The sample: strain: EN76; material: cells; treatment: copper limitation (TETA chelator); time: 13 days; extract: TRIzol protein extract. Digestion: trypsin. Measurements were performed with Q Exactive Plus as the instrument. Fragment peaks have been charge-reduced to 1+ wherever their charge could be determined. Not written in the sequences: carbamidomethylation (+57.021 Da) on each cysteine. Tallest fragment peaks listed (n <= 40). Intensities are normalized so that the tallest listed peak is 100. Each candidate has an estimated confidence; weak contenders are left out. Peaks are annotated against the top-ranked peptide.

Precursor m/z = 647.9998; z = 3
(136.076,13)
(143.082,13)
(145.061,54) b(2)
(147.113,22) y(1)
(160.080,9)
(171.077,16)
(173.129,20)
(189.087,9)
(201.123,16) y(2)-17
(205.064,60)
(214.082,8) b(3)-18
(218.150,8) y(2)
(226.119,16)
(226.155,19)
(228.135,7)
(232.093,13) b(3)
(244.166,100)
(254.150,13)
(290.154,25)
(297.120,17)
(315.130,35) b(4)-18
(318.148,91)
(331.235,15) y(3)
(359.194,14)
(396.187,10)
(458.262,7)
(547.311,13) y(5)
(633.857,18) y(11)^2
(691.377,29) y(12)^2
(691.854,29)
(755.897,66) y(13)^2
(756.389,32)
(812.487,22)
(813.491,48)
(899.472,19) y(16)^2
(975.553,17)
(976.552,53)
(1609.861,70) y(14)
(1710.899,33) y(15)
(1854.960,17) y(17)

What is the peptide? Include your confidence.
SGSTVEDLAREIHSELAK
How sure: near certain, 99%

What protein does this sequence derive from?
Putative GTP binding protein (NVIE_006170, A0A060HHK9), residues 351 to 368.